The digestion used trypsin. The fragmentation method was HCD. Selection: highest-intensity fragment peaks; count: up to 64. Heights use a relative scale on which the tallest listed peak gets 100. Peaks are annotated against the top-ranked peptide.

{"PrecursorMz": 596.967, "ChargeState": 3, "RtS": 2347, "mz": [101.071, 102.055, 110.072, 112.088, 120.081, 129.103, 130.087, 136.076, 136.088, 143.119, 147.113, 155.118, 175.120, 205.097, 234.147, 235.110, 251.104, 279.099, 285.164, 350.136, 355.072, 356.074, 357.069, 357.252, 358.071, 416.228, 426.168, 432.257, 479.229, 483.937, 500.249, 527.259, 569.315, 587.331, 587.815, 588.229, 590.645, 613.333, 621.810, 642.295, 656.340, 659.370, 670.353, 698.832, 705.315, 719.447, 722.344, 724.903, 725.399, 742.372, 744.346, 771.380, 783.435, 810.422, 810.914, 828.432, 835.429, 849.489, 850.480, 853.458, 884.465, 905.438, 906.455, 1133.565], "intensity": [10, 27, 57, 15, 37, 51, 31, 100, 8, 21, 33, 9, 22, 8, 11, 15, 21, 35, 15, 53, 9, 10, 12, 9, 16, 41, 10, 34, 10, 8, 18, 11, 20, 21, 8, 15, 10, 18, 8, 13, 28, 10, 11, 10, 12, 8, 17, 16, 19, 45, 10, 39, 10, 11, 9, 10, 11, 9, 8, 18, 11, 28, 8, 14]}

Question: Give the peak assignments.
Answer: immonium E = 102.055, immonium H = 110.072, immonium R-NH3 = 112.088, immonium Y = 136.076, y1 = 175.120, y5^2+ = 285.164, y4 = 432.257, b4 = 500.249, y5 = 569.315, b5 = 613.333, y6 = 656.340, b12-H2O^2+ = 698.832, b6 = 742.372, y7 = 771.380, y8 = 884.465, b7 = 905.438, b9 = 1133.565

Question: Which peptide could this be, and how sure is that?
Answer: RLDDLEYIDSHGISR
Estimated probability: 90%

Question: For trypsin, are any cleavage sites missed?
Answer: 1, after R1.